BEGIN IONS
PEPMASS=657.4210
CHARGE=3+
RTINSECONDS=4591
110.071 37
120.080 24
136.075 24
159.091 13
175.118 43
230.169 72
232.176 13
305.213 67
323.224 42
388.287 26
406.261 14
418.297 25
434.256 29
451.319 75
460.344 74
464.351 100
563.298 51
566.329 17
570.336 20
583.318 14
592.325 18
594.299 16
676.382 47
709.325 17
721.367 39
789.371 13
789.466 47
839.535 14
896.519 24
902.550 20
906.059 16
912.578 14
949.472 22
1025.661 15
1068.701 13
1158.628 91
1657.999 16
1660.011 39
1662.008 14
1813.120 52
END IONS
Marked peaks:
y(1)	451.319
y(4)	1068.701
b(1)	434.256
b(2)	563.298
b(3)	676.382
b(4)	789.466
b(5)	902.550
a(1)	406.261
whole tag	305.213
Proposed peptide: [+304.2071]-EEILLANK[+304.2071]K[+304.2071] (99%)
PTMs: a TMTpro tag on the N-terminus, a TMTpro tag on K8 and a TMTpro tag on K9
Chemical formula: C71[13C]21H159N15[15N]6O24
Calculated mass: 1969.2393 Da
Bond coverage: 6 of 8
From protein: Delta-1-pyrroline-5-carboxylate synthase (Aldh18a1, Q9Z110)
Neutral mass: 1969.241 Da
Residues the ladder does not order: A6-K8

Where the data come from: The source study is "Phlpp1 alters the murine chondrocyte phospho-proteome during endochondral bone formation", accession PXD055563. Origin (species): Mus musculus. Conditions of this sample: material: chondrocytes; extract: total protein (unenriched); fraction: 11. Protease used: trypsin. The mass spectrometer used for acquisition was Orbitrap Fusion Lumos.